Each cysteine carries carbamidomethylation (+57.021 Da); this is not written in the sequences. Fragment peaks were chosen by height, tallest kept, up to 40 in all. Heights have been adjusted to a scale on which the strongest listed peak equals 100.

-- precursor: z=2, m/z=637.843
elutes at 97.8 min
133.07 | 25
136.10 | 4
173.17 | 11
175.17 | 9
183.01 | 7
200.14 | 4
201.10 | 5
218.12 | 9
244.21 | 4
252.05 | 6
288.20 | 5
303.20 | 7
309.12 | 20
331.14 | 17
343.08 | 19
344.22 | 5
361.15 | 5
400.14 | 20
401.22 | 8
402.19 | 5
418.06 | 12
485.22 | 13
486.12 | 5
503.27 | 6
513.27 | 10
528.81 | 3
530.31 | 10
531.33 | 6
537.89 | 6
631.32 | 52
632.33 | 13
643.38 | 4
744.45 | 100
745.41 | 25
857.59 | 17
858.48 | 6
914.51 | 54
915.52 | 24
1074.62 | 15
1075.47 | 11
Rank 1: EACGIITELIR
Confidence in the match: near certain
Mods: only the fixed ones
Chemical formula: C54H95N15O18S
Matched intensity: 72%
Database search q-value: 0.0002
Protein: RuvB-like 1 (ruvbl1, Q8AWW7)
Residues: 47-57
Neutral mass: 1273.671 Da
Order not fixed by the main ion series: E1-A2, E8-L9
Fragment matches:
- 175.17: y1
- 288.20: y2
- 530.31: y4
- 631.32: y5
- 744.45: y6
- 857.59: y7
- 914.51: y8
- 1074.62: y9
- 537.89: y9^2+
- 201.10: b2
- 361.15: b3
- 418.06: b4
- 528.81: y9-18^2+
- 183.01: b2-18
- 343.08: b3-18
- 400.14: b4-18
- 173.17: a2
- 503.27: a5
- 513.27: b5-18 or y4-17
- 632.33: y5 M+1
- 858.48: y7 M+1
- 915.52: y8 M+1
- 1075.47: y9 M+1

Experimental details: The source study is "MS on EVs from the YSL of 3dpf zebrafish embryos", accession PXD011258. Origin (species): Danio rerio. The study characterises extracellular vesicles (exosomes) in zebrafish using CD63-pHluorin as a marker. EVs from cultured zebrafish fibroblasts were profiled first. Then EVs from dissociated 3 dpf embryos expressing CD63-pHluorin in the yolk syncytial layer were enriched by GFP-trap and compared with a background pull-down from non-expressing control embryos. Conditions of this sample: material: extracellular vesicles. The peptides result from digestion with trypsin. The instrument was LTQ Orbitrap, and the fragmentation method was HCD. Fragment masses are of low resolution, good to about 0.5 m/z.